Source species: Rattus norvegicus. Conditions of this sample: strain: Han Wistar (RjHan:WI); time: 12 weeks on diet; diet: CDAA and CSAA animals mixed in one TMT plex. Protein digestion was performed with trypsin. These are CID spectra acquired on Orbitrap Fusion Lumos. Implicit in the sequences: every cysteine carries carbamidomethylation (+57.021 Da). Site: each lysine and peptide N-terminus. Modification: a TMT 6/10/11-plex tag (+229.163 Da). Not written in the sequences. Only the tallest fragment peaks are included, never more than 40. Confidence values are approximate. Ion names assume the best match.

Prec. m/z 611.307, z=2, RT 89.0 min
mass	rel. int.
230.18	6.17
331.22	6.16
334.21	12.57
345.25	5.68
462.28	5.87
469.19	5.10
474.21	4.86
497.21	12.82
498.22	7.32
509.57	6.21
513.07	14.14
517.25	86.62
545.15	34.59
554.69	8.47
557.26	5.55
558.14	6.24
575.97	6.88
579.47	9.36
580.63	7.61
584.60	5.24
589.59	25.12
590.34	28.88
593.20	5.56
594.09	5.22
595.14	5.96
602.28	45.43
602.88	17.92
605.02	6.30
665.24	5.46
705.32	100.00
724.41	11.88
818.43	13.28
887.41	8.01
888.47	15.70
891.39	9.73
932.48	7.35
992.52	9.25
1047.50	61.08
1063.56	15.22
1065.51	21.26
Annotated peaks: [(891.39, "y7"), (331.22, "b1 +T"), (590.34, "b3 +MQ"), (705.32, "b4 +D"), (818.43, "b5 +L"), (932.48, "b6 +N"), (1047.50, "b7 +D")]
Candidates: {"TMQDLNDR": "99%"}
PTMs: only the fixed ones
Elemental formula: C46[13C]4H85N14[15N]O18S
Theoretical neutral mass: 1220.6022 Da
Intensity explained: 33%
Bonds covered: 6 of 7
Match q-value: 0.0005
Source protein: Keratin, type I cytoskeletal 18 (Krt18, Q5BJY9)
Species: Rattus norvegicus
Neutral mass: 1220.599 Da
Order not fixed by the main ion series: M2-Q3